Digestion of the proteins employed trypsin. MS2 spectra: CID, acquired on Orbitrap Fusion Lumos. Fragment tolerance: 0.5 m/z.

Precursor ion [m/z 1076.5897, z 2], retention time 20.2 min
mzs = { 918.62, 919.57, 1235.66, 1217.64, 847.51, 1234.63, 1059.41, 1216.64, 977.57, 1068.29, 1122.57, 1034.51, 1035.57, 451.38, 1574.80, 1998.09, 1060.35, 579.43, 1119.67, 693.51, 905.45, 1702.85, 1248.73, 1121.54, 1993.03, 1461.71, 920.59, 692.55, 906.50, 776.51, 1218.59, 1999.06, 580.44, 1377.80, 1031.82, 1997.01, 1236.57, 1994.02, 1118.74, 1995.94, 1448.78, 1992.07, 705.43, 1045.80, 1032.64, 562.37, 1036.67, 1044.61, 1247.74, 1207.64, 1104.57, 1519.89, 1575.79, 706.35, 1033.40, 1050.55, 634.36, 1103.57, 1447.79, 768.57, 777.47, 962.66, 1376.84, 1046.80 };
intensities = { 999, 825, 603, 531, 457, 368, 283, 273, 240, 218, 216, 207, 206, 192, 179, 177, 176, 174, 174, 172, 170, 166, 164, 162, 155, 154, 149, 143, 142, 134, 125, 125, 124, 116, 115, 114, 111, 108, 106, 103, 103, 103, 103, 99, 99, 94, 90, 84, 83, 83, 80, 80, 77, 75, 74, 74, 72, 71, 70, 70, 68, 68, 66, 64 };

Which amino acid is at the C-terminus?
Residue: lysine (K).

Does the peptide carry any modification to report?
Yes. Modification entry: a TMTpro tag on the N-terminus and a TMTpro tag on K14.

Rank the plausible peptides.
[TMTpro]-NTNAAEESLPEIQK[TMTpro] (prob. 99%)

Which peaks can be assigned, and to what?
- 451.38: y1
- 562.37: y2-NH3
- 579.43: y2
- 634.36: b3
- 692.55: y3
- 705.43: b4
- 776.51: b5
- 777.47: b5 isotope
- 905.45: b6
- 918.62: y5
- 1031.82: y6
- 1034.51: b7
- 1103.57: b8-H2O
- 1104.57: b8-NH3
- 1118.74: y7
- 1121.54: b8
- 1216.64: b9-H2O
- 1217.64: b9-NH3
- 1218.59: b9-NH3 isotope
- 1234.63: b9
- 1247.74: y8
- 1376.84: y9
- 1447.79: y10

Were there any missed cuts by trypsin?
None were missed.

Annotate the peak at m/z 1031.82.
At m/z 1031.82: y6, corresponding to the last 6 residues (LPEIQK), charge 1+.